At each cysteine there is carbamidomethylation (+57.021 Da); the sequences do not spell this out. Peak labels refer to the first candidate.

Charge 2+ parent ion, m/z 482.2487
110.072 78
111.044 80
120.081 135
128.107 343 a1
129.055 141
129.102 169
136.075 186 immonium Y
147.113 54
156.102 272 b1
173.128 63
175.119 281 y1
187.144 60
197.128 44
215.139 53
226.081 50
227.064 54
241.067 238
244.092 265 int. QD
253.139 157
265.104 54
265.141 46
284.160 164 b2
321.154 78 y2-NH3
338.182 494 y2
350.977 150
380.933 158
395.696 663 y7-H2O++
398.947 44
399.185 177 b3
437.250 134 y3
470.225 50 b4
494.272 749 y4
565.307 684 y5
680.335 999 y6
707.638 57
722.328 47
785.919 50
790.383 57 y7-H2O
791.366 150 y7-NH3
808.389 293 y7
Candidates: {"[Acetyl]-LQDAGVYR": "99%"}
Formula: C42H66N12O14; Precursor error: +0.7 ppm

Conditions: Taxonomy: Homo sapiens. Protease: trypsin. Fragmentation mode: HCD.